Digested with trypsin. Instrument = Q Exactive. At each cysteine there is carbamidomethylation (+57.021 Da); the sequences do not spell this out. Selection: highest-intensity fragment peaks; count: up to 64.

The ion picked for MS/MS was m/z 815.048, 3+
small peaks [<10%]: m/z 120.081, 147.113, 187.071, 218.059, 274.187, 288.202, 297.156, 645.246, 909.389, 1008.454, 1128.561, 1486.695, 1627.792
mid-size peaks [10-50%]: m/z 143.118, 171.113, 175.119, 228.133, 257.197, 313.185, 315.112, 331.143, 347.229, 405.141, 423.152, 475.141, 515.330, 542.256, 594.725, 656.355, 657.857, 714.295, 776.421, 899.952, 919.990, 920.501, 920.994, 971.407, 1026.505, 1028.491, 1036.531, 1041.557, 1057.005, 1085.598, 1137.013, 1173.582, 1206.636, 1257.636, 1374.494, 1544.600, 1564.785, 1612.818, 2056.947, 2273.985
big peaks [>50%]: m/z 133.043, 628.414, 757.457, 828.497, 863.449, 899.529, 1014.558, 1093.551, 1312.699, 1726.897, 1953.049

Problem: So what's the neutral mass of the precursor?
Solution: 2442.122 Da, found by subtracting 1.00728 from the m/z and multiplying the difference by 3.

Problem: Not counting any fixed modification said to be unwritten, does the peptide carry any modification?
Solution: None to report.

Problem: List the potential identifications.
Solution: GICGPCPSKGGDGDADAAELNLLR - 99%

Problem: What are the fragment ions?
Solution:
imm(C(cam)) 133.043
a2 143.118
b2 171.113
y1 175.119
int(DA) 187.071
int(CG) 218.059
y2 288.202
int(PSK) 313.185
int(CGP) 315.112
b3 331.143
int(CGPC) 475.141
y4 515.330
int(PSKGGD) 542.256
y5 628.414
b6 645.246
y6 757.457
y7 828.497
y8 899.529
y18²⁺ 899.952
y9 1014.558
y20²⁺ 1028.491
y21²⁺ 1057.005
y10 1085.598
y22²⁺ 1137.013
y12 1257.636
y15 1486.695
b16 1544.600
Looks chimeric with: LNTEFYSGSLDGSIK [z=2] - y1 147.113, b2 228.133, y3 347.229, y9 863.449, y10 1026.505, y11 1173.582